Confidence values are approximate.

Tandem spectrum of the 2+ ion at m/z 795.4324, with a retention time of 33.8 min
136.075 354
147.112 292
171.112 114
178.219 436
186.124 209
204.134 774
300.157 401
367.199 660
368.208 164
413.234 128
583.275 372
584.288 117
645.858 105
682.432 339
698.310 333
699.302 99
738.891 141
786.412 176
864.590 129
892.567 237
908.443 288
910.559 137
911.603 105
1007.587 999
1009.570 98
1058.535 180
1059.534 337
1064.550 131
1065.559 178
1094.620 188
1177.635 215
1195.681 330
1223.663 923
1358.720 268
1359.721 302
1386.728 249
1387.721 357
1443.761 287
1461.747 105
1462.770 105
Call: LGEILRPLN[+0.9840]SEYGK
Confidence in the match: firm
Mods: deamidation on N9
Mass error: +2.6 ppm
Intensity explained: 73%
Protein match: Photosystem II reaction center protein H (psbH, Q1XDG1)
Location: 7-20
Neutral mass: 1588.850 Da
Order not fixed by the main ion series: P7-L8
Matched peaks: 136.08 (immonium Y); 147.11 (y1); 171.11 (b2); 186.12 (y2-H2O); 204.13 (y2); 300.16 (b3); 367.20 (y3); 413.23 (b4); 583.28 (y5); 645.86 (y11 2+); 682.43 (b6); 698.31 (y6); 738.89 (y13 2+); 786.41 (precursor-H2O 2+); 892.57 (b8); 908.44 (y8); 1007.59 (b9); 1064.55 (y9); 1094.62 (b10); 1177.64 (y10); 1223.66 (b11); 1386.73 (b12); 1387.72 (b12 isotope); 1443.76 (b13)

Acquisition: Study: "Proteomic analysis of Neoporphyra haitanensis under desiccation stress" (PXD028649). This sample is of Pyropia haitanensis origin. The study asks how the intertidal red alga Neoporphyra haitanensis responds at the protein level to desiccation and rehydration cycling. Thalli were air-dried to set relative water contents and then rehydrated. These runs compare fully hydrated thalli with thalli dried to 5% relative water content, using label-free proteomics. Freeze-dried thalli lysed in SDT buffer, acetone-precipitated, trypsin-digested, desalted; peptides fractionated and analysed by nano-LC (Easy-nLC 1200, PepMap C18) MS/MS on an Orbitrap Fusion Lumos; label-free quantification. Digestion enzyme: trypsin. The measurements used Orbitrap Fusion Lumos as the mass spectrometer and HCD for fragmentation.